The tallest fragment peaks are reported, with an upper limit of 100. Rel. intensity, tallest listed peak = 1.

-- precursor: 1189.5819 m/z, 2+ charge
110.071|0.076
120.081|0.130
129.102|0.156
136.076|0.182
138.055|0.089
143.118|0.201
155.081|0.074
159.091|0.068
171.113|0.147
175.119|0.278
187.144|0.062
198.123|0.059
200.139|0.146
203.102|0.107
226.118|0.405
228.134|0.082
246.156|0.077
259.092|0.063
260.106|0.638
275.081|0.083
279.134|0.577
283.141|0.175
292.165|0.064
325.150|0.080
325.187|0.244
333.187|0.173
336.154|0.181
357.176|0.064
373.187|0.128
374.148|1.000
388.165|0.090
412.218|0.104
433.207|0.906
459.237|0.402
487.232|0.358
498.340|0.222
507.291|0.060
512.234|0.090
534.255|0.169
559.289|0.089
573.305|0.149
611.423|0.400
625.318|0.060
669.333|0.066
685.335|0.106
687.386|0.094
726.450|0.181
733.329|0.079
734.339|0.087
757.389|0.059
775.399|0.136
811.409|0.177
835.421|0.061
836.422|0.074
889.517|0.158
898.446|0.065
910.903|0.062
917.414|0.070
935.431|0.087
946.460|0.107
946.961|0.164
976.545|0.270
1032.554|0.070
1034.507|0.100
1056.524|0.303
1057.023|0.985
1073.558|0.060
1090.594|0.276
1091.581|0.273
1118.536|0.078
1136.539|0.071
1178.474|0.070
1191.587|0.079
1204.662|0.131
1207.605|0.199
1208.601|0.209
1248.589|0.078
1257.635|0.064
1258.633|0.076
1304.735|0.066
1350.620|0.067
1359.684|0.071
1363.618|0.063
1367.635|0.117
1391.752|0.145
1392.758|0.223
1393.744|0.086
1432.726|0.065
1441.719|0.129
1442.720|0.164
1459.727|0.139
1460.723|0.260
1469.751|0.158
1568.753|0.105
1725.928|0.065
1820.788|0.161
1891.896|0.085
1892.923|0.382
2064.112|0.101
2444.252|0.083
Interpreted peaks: {"y2": 279.134, "y3": 336.154, "y4": 433.207, "y5": 534.255, "y7": 835.421, "y10": 1207.605, "y11": 1367.635, "y16": 1891.896, "y16++": 946.460, "b2": 260.106, "b3": 374.148, "b4": 487.232, "b7": 811.409, "b8": 898.446, "y11-NH3": 1350.620, "a4": 459.237, "int(NIP)": 325.187, "int(TTPG)": 357.176, "int(PFQ)": 373.187, "int(C[+57.0215]NI)": 388.165, "int(PQVS)": 412.218, "int(PFQK[+72.0211])": 573.305, "int(PQVSIC[+57.0215])": 685.335, "int(PFQK[+72.0211]TT)": 775.399, "imm F": 120.081, "imm Y": 136.076, "y16++ 13C": 946.961, "y10 13C": 1208.601}
Peptide: VC[+57.0215]NIPQVSIC[+57.0215]PFQK[+72.0211]TTPGPY
Probability: 0.70
Measured neutral mass: 2377.149 Da

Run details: Sample conditions: organism: Brassica napus; material: rapeseed protein isolate; extract: alkaline extraction, acid precipitation, soluble at pH 7.2, ultrafiltration 3 kDa. Enzyme: trypsin. The peptide ions were fragmented by HCD; the mass spectrometer was Orbitrap Exploris 480.